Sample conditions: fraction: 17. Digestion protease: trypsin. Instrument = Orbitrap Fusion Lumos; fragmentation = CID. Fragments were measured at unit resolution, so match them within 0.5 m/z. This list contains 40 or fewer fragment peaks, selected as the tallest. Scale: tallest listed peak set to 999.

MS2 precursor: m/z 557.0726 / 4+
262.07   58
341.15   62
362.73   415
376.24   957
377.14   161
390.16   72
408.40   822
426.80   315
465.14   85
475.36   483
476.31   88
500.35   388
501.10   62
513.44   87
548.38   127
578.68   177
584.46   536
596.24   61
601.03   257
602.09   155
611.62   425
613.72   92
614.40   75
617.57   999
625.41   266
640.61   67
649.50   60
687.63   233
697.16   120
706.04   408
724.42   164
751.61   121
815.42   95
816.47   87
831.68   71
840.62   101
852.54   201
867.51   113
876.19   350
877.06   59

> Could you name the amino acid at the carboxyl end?
Lysine (K)

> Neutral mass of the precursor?
2224.261 Da. Working: subtract the proton mass 1.00728 from the m/z, then multiply by 4.

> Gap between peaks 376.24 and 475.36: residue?
The interval measures 99.12 and matches valine (V), residue mass 99.07.

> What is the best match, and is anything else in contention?
[+229.1629]-APLNVQFNSPLPGDAVK[+229.1629] - 0.99

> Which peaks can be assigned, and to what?
376.24 = y1, 408.40 = y6^2+, 475.36 = y2, 362.73 = b5^2+, 706.04 = b11^2+, 876.19 = b15^2+, 426.80 = b6^2+, 625.41 = b4, 601.03 = b9^2+, 687.63 = y11^2+, 852.54 = b6, 724.42 = b5, 377.14 = y1 iso1, 751.61 = y12^2+, 697.16 = b11-18^2+, 840.62 = b14^2+, 815.42 = y6, 613.72 = y10^2+, 476.31 = y2 iso1, 513.44 = y8^2+, 831.68 = b14-18^2+, 649.50 = b10^2+

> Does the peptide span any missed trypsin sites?
No missed cleavages.

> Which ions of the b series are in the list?
b4, b5, b6, b9, b10, b11, b14 and b15.